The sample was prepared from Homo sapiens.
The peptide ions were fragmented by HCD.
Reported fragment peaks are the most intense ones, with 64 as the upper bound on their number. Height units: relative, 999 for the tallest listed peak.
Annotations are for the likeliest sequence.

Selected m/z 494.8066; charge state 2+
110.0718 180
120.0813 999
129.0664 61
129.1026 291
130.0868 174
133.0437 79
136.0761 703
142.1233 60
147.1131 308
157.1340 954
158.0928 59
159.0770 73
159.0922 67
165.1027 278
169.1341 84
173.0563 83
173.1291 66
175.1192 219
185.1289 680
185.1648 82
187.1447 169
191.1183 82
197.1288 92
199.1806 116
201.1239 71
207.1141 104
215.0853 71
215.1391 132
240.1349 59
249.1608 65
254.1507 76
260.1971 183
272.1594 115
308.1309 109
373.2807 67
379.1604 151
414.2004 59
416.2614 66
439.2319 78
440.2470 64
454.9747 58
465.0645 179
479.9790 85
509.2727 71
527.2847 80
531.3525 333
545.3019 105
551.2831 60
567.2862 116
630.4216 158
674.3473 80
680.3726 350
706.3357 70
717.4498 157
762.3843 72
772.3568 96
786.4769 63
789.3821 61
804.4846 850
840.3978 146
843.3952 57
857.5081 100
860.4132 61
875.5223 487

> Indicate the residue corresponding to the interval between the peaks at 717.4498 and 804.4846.
Gap 87.0348: serine (S), residue mass 87.0320.

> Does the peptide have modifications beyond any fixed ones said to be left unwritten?
Negative.

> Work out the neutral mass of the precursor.
Neutral mass: 987.599 Da; formula: (m/z − 1.00728) × 2.

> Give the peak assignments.
m/z 129.1026: y1-H2O
m/z 130.0868: y1-NH3
m/z 147.1131: y1
m/z 157.1340: a2
m/z 159.0770: internal AS
m/z 185.1289: b2
m/z 187.1447: internal TI-CO
m/z 197.1288: internal TI-H2O
m/z 215.1391: internal TI
m/z 254.1507: b3-H2O
m/z 260.1971: y2
m/z 272.1594: b3
m/z 373.2807: y3
m/z 440.2470: b5-H2O
m/z 531.3525: y5
m/z 630.4216: y6
m/z 717.4498: y7
m/z 786.4769: y8-H2O
m/z 804.4846: y8
m/z 857.5081: y9-H2O
m/z 875.5223: y9

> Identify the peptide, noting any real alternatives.
IASSVGTILK 0.99